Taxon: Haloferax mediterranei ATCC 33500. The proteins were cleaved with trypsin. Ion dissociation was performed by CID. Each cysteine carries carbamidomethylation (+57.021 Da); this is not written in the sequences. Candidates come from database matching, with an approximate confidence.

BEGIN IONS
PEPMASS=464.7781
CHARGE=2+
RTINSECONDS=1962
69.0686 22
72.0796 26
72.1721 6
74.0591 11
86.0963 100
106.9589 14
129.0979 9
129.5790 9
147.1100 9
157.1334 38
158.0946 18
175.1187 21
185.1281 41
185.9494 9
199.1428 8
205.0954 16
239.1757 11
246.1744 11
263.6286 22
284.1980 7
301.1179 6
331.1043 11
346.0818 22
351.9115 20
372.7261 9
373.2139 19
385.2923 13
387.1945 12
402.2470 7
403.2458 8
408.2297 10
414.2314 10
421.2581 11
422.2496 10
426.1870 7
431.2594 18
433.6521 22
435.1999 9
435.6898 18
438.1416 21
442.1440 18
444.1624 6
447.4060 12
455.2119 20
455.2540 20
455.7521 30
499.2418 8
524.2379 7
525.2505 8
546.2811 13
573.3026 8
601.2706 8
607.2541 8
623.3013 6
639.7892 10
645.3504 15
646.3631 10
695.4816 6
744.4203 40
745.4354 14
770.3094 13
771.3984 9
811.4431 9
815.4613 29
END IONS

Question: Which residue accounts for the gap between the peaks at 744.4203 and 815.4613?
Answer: The spacing comes out at 71.0410. That corresponds to alanine (A), residue mass 71.0371.

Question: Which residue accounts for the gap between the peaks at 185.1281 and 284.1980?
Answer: The gap amounts to 99.0699; the matching residue is valine (V) at residue mass 99.0684.

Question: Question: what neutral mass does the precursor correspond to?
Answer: 927.542 Da, which is the difference m/z − 1.00728 multiplied by 2.

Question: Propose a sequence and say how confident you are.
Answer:
#1 IAVVDQGVK, very strong, 99%

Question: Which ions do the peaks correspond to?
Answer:
Imm-V: 72.0796
Imm-L/I: 86.0963
y1: 147.1100
a2: 157.1334
b2: 185.1281
b3: 284.1980
y8 2+: 408.2297
y4-NH3: 414.2314
y4: 431.2594
y5: 546.2811
y6: 645.3504
y7: 744.4203
y8: 815.4613

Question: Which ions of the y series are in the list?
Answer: y1, y4, y5, y6, y7 and y8.

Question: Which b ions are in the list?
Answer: b2 and b3.